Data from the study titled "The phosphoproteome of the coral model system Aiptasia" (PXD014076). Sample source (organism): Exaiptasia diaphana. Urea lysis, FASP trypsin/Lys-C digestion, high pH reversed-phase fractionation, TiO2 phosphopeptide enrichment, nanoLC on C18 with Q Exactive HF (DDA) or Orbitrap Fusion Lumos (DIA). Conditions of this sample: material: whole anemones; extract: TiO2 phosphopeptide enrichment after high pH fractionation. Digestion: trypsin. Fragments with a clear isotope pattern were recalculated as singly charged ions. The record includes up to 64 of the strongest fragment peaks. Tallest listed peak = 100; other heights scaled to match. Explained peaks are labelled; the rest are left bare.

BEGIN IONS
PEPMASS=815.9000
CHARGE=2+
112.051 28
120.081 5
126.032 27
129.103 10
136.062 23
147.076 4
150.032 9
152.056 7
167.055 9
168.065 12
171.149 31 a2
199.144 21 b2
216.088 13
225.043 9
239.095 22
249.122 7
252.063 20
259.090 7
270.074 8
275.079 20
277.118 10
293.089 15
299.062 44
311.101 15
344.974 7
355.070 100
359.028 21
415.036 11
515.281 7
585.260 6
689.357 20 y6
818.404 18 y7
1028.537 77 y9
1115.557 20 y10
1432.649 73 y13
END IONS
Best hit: VVSDDSPIEGLEQSR [90%]
Modifications: none
Bonds covered: 5 of 14
Taxon: Exaiptasia diaphana
Measured neutral mass: 1629.785 Da